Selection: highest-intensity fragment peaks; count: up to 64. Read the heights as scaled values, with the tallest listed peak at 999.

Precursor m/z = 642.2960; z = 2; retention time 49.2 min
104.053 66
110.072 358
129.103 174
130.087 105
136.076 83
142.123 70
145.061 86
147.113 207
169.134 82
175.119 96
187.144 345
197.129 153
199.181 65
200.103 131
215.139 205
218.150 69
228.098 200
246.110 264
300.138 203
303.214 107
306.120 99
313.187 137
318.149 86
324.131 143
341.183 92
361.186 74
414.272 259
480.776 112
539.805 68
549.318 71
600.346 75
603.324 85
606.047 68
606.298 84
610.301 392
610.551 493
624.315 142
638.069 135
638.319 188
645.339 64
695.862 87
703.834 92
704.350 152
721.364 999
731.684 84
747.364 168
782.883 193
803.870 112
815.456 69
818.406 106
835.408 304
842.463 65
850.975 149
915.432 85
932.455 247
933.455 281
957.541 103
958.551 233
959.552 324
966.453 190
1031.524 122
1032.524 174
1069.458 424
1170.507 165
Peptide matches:
1. ITCMNPSAYQR (almost certain)
Modifications: none
Formula: C53H86N16O17S2
Monoisotopic mass: 1282.5798 Da
Mass error: -1.9 ppm
Intensity explained: 33%
Cleavages seen: 7 of 10
Observed mass: 1282.577 Da
Peak identities: y6 (721.364), y9 (1069.458), a2 (187.144), y7 (835.408), b2 (215.139), b3-H2O (300.138), y8 (966.453), y10 (1170.507), b2-H2O (197.129), y5 (624.315), y1 (175.119), b3 (318.149), y5-H2O (606.298), Imm-Y (136.076), y6^2 (361.186), Imm-M (104.053)

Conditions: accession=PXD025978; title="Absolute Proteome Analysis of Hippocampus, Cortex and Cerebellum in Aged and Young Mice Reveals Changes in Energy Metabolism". Source species: Mus musculus. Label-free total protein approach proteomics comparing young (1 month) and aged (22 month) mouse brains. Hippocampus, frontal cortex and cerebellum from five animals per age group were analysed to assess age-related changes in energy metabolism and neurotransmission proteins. Recorded for this sample: strain: C57BL/10J; extract: SDS lysate, MED FASP LysC and trypsin digest. Protease: trypsin. Instrument used: Q Exactive HF. Fragmentation used: HCD.